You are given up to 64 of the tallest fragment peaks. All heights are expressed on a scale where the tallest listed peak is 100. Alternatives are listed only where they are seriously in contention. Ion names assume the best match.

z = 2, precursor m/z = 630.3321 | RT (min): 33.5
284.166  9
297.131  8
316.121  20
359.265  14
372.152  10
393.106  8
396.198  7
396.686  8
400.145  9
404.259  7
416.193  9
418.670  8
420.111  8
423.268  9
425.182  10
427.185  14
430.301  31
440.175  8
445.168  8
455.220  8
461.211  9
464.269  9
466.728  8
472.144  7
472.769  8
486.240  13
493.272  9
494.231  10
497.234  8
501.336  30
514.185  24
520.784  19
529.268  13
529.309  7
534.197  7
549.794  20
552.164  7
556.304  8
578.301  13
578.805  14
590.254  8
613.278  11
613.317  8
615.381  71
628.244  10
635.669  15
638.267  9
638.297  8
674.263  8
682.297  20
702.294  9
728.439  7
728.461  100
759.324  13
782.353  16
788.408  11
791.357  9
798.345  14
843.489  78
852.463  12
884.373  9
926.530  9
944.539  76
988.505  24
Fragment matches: 359.265 is y3 +VLK | 430.301 is y4 +A | 501.336 is y5 +A | 615.381 is y6 +N | 728.461 is y7 +I | 843.489 is y8 +D | 944.539 is y9 +T | 472.769 is y9++ | 316.121 is b4 | 759.324 is b8 | 926.530 is y9-H2O | 520.784 is y10-H2O++ | 549.794 is y11-NH3++ | 578.301 is y12-NH3++ | 400.145 is b5-NH3 | 514.185 is b6-H2O | 884.373 is b10-NH3 | 578.805 is y12-NH3++ M+1
Sequence: SGGNTDINAAVLK - confident
Mods: none | Calculated monoisotopic mass: 1258.6517 Da | From protein: Inter-alpha-trypsin inhibitor heavy chain H3-like (LOC113110946, A0A6P6QBX3) | Position in protein: 342-354 | Residues whose order the peaks leave open: S1-N4, V11-K13

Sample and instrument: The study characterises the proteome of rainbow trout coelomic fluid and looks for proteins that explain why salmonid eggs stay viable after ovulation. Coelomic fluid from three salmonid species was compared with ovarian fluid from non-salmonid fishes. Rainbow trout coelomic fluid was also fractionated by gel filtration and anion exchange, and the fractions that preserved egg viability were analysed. Digestion was done with trypsin. The instrument was timsTOF Pro.